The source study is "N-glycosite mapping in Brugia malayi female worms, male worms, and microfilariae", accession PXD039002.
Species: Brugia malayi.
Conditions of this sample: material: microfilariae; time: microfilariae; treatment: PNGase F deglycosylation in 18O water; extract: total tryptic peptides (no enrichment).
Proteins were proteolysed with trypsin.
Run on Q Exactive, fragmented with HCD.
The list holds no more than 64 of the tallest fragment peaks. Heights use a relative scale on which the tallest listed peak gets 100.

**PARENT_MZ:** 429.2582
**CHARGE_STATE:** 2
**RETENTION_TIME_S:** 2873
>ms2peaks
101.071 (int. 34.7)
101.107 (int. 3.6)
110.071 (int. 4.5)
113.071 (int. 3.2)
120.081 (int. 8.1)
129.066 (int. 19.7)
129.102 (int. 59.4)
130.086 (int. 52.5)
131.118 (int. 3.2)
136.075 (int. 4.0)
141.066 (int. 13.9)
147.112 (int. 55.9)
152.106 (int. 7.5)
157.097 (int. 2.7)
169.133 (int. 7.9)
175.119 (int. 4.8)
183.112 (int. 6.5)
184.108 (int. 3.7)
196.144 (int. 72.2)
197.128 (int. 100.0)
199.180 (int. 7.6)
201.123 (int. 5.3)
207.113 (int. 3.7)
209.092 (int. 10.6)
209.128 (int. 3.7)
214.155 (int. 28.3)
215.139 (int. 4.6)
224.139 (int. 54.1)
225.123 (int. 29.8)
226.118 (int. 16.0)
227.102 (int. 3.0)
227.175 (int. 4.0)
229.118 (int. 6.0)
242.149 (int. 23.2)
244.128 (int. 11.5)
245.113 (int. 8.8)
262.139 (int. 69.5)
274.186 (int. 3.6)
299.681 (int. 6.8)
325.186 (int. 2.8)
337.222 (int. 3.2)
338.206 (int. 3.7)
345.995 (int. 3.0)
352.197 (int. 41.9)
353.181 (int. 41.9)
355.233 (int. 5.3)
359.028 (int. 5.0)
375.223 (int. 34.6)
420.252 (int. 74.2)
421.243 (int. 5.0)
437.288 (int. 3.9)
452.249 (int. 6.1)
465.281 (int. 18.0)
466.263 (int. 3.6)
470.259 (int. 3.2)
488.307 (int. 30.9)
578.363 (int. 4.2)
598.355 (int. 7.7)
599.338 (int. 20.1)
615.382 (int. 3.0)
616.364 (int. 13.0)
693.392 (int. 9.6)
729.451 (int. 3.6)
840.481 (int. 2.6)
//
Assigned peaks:
m/z 147.112: y1
m/z 262.139: y2
m/z 375.223: y3
m/z 488.307: y4
m/z 616.364: y5
m/z 729.451: y6
m/z 242.149: b2
m/z 129.102: y1-H2O
m/z 130.086: y1-NH3
m/z 244.128: y2-H2O
m/z 245.113: y2-NH3
m/z 598.355: y5-H2O
m/z 599.338: y5-NH3
m/z 299.681: y5-H2O++
m/z 224.139: b2-H2O
m/z 225.123: b2-NH3
m/z 352.197: b3-H2O
m/z 353.181: b3-NH3
m/z 465.281: b4-H2O
m/z 466.263: b4-NH3
m/z 578.363: b5-H2O
m/z 693.392: b6-H2O
m/z 101.071: a1
m/z 214.155: a2
m/z 420.252: parent-H2O++
m/z 199.180: int. LL-CO
m/z 201.123: int. LD-CO
m/z 227.175: int. LL
m/z 229.118: int. LD
m/z 355.233: int. LQL
m/z 470.259: int. QLLD
m/z 101.107: K immonium
Assignment: QLQLLDK, secure
PTMs: none
Chemical formula: C38H68N10O12
Precursor error: +0.0 ppm
Bonds covered: 6 of 6
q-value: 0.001
Protein match: BMA-SPC-1 (Bma-spc-1, A0A0H5S2L4)
Location: 2106-2112
Species: Brugia malayi
Order taken from the database: none